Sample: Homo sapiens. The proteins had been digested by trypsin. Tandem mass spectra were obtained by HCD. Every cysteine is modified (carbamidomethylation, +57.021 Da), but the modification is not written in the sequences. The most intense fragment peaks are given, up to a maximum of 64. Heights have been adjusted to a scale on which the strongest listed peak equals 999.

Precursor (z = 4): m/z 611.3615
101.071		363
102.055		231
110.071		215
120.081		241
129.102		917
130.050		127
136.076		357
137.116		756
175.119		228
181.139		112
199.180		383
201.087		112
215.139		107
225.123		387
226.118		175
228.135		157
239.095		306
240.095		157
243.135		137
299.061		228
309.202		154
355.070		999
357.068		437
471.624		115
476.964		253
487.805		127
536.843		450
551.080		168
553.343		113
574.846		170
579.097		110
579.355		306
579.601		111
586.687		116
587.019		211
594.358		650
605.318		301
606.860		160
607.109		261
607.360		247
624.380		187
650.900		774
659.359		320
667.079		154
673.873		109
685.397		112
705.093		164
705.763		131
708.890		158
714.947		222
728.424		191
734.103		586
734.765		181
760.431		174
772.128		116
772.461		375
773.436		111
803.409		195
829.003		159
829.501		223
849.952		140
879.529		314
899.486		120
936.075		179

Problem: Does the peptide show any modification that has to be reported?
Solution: The answer is yes: acetylation on the N-terminus.

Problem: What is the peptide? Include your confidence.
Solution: [Acetyl]-SLSNKLTLDKLDVKGKRVVMR [high]

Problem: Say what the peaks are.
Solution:
- 650.900: y11++
- 594.358: y10++
- 734.103: y19+++
- 536.843: y9++
- 225.123: b2-H2O
- 772.461: y13++
- 879.529: y15++
- 607.109: precursor-NH3++++
- 476.964: y12+++
- 607.360: precursor-NH3++++ M+1
- 102.055: a1
- 175.119: y1
- 829.501: y14++ M+1
- 714.947: y12++
- 587.019: y15+++ M+1
- 624.380: y16+++
- 936.075: y16++
- 705.093: y18+++
- 606.860: precursor-H2O++++
- 829.003: y14++
- 667.079: y17+++
- 243.135: b2
- 130.050: b1
- 586.687: y15+++
- 685.397: b6
- 215.139: a2

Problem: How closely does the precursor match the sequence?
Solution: Calculation gives m/z 611.3611, hence an error of +0.7 ppm.